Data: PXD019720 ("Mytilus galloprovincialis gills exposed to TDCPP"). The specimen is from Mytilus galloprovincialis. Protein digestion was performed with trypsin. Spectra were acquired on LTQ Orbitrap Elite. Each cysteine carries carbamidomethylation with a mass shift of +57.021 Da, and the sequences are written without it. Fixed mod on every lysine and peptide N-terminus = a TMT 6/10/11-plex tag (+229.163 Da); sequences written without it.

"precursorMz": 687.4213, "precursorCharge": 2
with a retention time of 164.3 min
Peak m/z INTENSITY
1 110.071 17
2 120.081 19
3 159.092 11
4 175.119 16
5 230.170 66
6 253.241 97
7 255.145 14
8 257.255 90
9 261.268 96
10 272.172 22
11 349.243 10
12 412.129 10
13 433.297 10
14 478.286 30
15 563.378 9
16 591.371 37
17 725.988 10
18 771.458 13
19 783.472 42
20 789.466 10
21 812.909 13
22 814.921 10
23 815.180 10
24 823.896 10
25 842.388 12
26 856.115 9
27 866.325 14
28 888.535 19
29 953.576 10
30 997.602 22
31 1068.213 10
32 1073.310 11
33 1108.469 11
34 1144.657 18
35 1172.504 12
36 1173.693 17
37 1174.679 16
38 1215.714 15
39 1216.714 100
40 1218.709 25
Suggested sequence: FTLPTVLTPR
ID confidence: 99%
PTMs: only the fixed ones; Elemental formula: C62[13C]4H109N14[15N]O16; Monoisotopic mass: 1372.8281 Da; Precursor error: -0.1 ppm; Share of listed intensity explained: 33%; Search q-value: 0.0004; Observed mass: 1372.828 Da; Order taken from the database: P4-T5, L7-T8
Annotation: {"F immonium": 120.081, "y1": 175.119, "whole tag": 230.170, "y2-NH3": 255.145, "y2": 272.172, "a1": 349.243, "b2": 478.286, "a3": 563.378, "b3": 591.371, "b5-H2O": 771.458, "y7": 783.472, "b5": 789.466, "b6": 888.535, "y9": 997.602}